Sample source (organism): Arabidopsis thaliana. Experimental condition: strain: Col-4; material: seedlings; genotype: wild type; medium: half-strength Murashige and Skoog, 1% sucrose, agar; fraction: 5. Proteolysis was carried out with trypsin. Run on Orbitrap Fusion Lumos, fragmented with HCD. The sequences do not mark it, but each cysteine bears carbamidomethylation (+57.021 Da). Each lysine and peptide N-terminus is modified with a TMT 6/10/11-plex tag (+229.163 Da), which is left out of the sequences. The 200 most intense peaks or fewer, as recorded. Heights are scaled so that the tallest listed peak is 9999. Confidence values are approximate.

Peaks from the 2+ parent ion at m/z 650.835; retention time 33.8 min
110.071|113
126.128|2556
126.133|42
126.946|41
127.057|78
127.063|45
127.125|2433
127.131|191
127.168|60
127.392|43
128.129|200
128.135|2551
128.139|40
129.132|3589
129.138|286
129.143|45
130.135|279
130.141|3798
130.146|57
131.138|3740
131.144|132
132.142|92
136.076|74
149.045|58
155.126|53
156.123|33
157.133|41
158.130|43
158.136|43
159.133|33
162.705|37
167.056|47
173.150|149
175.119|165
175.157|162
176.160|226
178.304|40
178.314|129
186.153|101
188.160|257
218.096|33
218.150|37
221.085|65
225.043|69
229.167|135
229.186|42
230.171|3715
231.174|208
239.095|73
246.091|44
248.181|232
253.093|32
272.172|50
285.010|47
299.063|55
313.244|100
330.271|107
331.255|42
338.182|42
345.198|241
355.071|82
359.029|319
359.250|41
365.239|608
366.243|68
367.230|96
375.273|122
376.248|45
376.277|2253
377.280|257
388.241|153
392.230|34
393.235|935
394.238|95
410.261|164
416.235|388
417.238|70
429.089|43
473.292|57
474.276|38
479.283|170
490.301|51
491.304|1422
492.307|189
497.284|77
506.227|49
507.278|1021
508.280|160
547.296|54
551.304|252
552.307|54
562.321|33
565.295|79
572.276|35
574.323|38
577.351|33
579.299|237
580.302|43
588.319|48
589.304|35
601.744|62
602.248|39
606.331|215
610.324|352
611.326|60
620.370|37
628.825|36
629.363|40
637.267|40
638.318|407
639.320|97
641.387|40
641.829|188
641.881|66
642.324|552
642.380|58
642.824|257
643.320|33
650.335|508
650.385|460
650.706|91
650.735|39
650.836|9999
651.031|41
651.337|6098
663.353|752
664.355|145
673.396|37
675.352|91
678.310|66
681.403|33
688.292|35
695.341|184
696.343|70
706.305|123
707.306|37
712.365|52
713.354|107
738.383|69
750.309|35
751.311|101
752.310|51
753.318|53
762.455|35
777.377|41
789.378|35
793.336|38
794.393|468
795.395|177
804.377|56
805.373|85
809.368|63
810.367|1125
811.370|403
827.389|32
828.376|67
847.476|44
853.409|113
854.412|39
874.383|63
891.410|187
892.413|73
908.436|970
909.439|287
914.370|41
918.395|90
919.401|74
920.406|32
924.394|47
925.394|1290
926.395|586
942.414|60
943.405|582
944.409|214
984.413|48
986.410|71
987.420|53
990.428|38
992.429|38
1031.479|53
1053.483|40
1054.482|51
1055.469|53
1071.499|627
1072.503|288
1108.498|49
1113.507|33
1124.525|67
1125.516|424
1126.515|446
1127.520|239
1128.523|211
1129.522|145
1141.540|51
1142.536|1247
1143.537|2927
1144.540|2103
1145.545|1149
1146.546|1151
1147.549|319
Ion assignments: y1 +K (376.277), y2 +D (491.304), y3 +D (606.331), y4 +G (663.353), y5 +M (794.393), y6 +N (908.436), b1 +Y (393.235), b2 +N (507.278), b3 +M (638.318), b4 +G (695.341), b5 +D (810.367), b6 +D (925.394), y1-NH3 (359.250), y2-H2O (473.292), y2-NH3 (474.276), y3-H2O (588.319), y3-NH3 (589.304), y6-NH3 (891.410), b4-NH3 (678.310), b5-NH3 (793.336), a1 (365.239), a2 (479.283), a3 (610.324), precursor-H2O^2 (641.829), precursor-NH3^2 (642.324), precursor^2 (650.836), int NM-CO (218.096), int NM (246.091), imm(Y) (136.076), whole tag (230.171), reporter ion (126.128), reporter ion (126.133), reporter ion (127.125), reporter ion (127.131), reporter ion (128.129), reporter ion (128.135), reporter ion (128.139), reporter ion (129.132), reporter ion (129.138), reporter ion (129.143), reporter ion (130.135), reporter ion (130.141), reporter ion (130.146), reporter ion (131.138), reporter ion (131.144), reporter ion iso1 (132.142), whole tag iso1 (231.174), a1 iso1 (366.243), y1 iso1 (377.280), b1 iso1 (394.238), y2 iso1 (492.307), b2 iso1 (508.280), a3 iso1 (611.326), b3 iso1 (639.320), precursor-NH3^2 iso1 (642.824), precursor-NH3^2 iso2 (643.320), precursor^2 iso1 (651.337), y4 iso1 (664.355), b4 iso1 (696.343), y5 iso1 (795.395), b5 iso1 (811.370), y6-NH3 iso1 (892.413), y6 iso1 (909.439), b6 iso1 (926.395)
Putative IDs:
#1 YNMGDDK (99%)
Mods: only the fixed ones; Molecular formula: C50[13C]8H91N11[15N]2O18S; Explained intensity: 72%; Backbone bonds with an ion: 6 of 6; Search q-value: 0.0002; Precursor neutral mass: 1299.655 Da